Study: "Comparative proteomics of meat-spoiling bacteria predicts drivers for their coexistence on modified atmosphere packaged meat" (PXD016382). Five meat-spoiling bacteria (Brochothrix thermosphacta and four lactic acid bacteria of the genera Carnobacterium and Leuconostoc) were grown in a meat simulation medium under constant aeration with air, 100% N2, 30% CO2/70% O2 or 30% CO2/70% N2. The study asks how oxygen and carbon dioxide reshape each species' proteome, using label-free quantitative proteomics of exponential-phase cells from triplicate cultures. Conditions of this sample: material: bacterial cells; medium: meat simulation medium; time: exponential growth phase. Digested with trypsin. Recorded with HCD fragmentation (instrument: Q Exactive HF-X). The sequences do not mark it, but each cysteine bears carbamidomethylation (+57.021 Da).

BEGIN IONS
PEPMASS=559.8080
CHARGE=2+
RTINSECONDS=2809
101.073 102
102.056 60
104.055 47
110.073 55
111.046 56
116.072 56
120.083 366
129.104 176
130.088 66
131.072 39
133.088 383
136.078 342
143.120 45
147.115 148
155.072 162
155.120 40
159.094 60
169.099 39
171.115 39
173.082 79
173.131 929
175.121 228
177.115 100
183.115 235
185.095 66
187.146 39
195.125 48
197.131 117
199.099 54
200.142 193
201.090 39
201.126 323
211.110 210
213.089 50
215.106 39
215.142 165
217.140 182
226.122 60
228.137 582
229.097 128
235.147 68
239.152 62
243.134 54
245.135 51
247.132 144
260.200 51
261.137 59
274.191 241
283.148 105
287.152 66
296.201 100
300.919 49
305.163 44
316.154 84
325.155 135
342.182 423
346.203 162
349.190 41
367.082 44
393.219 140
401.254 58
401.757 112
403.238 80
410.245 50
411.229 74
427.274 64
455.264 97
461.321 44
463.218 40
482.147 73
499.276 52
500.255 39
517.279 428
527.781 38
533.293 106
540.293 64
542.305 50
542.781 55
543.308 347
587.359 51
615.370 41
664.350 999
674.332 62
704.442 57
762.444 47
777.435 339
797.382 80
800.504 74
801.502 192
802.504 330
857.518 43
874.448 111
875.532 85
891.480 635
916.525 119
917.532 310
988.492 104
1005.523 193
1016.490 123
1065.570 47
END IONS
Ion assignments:
y1 175.121
y2 274.191
y3 403.238
y4 517.279
y5 664.350
y6 777.435
y7 891.480
y8 1005.523
b2 228.137
b3 342.182
b4 455.264
y4-NH3 500.255
y7-NH3 874.448
y8-NH3 988.492
b2-NH3 211.110
b3-NH3 325.155
a2 200.142
a4 427.274
immonium E 102.056
immonium F 120.083
ID: LNNLFNEVR
Probability correct: 99%
Chemical formula: C49H79N15O15
Precursor error: +12.0 ppm
Intensity explained: 39%
Cleavages seen: 8 of 8
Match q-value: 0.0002
Observed mass: 1117.601 Da
Order not fixed by the main ion series: none